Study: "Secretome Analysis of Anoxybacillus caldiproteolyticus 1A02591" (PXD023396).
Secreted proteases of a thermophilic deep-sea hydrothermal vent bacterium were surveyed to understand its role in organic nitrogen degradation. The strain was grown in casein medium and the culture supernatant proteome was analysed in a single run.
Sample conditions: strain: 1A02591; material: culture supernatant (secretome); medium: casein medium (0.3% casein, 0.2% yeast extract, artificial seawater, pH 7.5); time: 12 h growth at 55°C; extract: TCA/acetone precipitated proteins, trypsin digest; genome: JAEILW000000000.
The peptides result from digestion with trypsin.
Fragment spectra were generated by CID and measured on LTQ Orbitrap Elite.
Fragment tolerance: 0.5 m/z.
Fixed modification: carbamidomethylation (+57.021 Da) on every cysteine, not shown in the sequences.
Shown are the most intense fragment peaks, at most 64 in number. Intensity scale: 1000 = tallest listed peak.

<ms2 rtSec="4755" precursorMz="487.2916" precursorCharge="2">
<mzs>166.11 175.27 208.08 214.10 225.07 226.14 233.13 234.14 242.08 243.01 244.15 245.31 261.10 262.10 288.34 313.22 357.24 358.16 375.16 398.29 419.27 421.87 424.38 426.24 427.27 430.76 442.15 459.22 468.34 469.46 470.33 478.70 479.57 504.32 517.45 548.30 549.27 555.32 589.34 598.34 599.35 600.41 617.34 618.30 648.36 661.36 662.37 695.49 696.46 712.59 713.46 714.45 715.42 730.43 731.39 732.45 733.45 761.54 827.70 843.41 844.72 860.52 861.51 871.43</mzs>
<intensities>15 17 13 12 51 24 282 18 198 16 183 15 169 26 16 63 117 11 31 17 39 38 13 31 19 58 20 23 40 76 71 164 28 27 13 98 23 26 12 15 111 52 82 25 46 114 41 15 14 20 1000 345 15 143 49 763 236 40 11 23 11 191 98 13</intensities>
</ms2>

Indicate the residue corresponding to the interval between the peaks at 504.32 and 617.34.
Observed difference: 113.02. Matching residue: leucine or isoleucine (L/I). Residue mass: 113.08.

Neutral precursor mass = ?
In daltons, 972.569, from (m/z − 1.00728) × 2.

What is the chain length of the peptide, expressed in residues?
It has 8 residues.

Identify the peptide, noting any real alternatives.
IFNEILPK (secure, 99%)

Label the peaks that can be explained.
{"233.13": "a2", "244.15": "y2", "261.10": "b2", "357.24": "y3", "375.16": "b3", "430.76": "y7++", "504.32": "b4", "599.35": "y5", "617.34": "b5", "618.30": "b5 isotope", "713.46": "y6", "714.45": "y6 isotope", "730.43": "b6", "731.39": "b6 isotope", "843.41": "y7-NH3", "860.52": "y7", "861.51": "y7 isotope"}

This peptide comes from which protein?
DNA-directed RNA polymerase subunit beta' (rpoC, A0A7V9Z9X7), residues 566 to 573.

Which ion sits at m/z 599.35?
The ion y5 accounts for m/z 599.35: the last 5 residues (EILPK), charge 1+.

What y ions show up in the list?
y2, y3, y5, y6 and y7.

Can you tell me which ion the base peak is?
m/z: 713.46 | Ion: y6 | Description: the last 6 residues (NEILPK), charge 1+